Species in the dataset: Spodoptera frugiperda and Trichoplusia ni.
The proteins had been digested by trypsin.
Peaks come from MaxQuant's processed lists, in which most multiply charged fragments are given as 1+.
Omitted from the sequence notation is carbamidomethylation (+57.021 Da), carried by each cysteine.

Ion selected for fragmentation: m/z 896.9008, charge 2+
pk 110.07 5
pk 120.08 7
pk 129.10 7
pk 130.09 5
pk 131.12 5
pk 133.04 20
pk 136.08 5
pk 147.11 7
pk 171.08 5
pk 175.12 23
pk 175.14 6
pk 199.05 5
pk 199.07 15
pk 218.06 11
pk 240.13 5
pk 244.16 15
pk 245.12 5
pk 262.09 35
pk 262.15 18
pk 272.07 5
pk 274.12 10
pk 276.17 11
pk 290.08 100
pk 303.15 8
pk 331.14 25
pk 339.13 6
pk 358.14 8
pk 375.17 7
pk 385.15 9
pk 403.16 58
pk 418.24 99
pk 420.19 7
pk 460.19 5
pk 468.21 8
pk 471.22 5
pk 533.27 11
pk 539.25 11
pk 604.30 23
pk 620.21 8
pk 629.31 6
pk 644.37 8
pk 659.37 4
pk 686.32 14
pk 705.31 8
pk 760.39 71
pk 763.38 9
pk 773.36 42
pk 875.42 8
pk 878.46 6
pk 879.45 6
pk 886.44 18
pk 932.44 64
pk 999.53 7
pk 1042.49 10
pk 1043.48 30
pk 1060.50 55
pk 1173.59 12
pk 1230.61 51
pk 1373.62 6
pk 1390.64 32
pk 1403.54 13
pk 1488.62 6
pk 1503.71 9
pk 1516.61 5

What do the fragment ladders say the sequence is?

The precursor is at m/z 896.9008, its charge is 2+, and its neutral mass is 1791.787 Da.

Stepping through the y ions from the C-terminus, beginning from water plus a proton (19.018):
y1 175.12: +156.10 = R
y2 262.15: +87.03 = S
y(n) 418.24: +156.09 = perhaps R, or G + V (order unknown)
y(n) 533.27: +115.03 = D
y(n) 604.30: +71.03 = A
y(n) 760.39: +156.09 = perhaps R, or G + V (order unknown)
y(n) 875.42: +115.03 = D
y(n) 932.44: +57.02 = G
y(n) 1060.50: +128.06 = Q
y(n) 1173.59: +113.09 = L/I
y(n) 1230.61: +57.02 = G
y(n) 1390.64: +160.03 = C(+57.02)
y(n) 1503.71: +113.07 = L/I
End of the y ladder to MH+: 289.08 = perhaps C(+57.02) + E (order unknown)

The b series goes from the N-terminus, and its starting value is a proton (1.007):
b2 290.08: +289.07 = perhaps C(+57.02) + E (order unknown)
b3 403.16: +113.08 = L/I
b5 620.21: +217.05 = perhaps C(+57.02) + G (order unknown)

Partial sequence: [gap 289.07]LCGLQGD[gap 156.09]AD[gap 156.09]SR. Any L could be I.

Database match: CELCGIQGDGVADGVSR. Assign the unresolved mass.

C(+57.02)E accounts for the 289.07 gap (calc. 289.073).
GV accounts for the 156.09 gap (calc. 156.090).
GV accounts for the 156.09 gap (calc. 156.090).
Whole peptide: calculated 1791.788 Da, measured 1791.787.

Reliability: confident, 99%
Assigned peaks: 133.04: a1; 175.12: y1; 218.06: internal CG; 245.12: y2-NH3; 262.09: a2; 262.15: y2; 272.07: b2-H2O; 274.12: internal LC; 290.08: b2; 331.14: internal LCG; 375.17: a3; 385.15: b3-H2O; 403.16: b3; 418.24: y4; 460.19: internal ELCG; 533.27: y5; 604.30: y6; 620.21: b5; 760.39: y8; 875.42: y9; 932.44: y10; 1042.49: y11-H2O; 1043.48: y11-NH3; 1060.50: y11; 1173.59: y12; 1230.61: y13; 1373.62: y14-NH3; 1390.64: y14; 1503.71: y15